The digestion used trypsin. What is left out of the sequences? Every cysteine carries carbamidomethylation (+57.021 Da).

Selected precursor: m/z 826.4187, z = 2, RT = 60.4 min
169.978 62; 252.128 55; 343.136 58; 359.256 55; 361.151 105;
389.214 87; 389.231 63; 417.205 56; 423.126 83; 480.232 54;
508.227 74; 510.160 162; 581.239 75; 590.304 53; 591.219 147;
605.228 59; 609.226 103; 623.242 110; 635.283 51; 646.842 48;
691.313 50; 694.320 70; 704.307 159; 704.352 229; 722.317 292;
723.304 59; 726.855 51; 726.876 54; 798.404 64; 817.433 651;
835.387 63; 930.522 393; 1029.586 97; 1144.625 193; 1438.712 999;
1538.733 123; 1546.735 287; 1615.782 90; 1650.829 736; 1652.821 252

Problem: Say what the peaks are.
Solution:
590.304  y5
704.352  y6 +N
817.433  y7 +L
930.522  y8 +I
1029.586  y9 +V
1144.625  y10 +D
1538.733  y13 +SCF
361.151  b3 +ISC
508.227  b4 +F
623.242  b5 +D
722.317  b6 +V
835.387  b7 +I
343.136  b3-H2O
605.228  b5-H2O
704.307  b6-H2O
694.320  a6
510.160  internal-SCFD

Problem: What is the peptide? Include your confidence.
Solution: ISCFDVILNNEVTK
Assignment confidence: confident, 99%